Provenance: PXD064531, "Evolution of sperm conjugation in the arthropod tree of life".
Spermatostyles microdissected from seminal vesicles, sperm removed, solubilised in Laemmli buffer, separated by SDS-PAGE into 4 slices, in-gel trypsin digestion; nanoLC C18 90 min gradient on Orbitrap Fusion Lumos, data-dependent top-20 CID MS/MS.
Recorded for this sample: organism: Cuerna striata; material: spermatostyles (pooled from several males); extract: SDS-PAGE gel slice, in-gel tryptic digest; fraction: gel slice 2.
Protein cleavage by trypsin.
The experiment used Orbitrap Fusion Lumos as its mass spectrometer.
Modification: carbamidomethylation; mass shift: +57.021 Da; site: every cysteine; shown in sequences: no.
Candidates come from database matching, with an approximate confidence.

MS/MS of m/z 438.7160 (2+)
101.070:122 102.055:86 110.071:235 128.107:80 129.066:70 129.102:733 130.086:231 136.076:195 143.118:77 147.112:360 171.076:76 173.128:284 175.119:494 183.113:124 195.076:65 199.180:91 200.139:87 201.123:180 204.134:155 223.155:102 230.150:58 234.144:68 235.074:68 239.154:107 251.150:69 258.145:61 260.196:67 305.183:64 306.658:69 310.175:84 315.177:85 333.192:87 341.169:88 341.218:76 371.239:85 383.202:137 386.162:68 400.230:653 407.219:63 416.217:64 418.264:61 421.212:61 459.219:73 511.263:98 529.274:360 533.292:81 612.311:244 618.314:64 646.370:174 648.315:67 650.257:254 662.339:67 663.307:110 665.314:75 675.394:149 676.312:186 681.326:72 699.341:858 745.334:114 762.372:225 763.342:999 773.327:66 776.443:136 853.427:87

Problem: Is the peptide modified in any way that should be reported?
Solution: Yes, this peptide has oxidation on M3.

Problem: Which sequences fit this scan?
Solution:
1. ISM(+15.99)EPQR, 99%

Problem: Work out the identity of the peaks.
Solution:
101.070 → immonium Q
102.055 → immonium E
173.128 → a2
175.119 → y1
183.113 → b2-H2O
201.123 → b2
383.202 → y3-NH3
400.230 → y3
511.263 → y4-H2O
529.274 → y4
612.311 → y5-CH4SO
676.312 → y5
699.341 → y6-CH4SO
745.334 → y6-H2O
763.342 → y6

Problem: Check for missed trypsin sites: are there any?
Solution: No missed cleavages.

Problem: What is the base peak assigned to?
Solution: Identity of m/z 763.342: y6 - the last 6 residues (SMEPQR), charge 1+.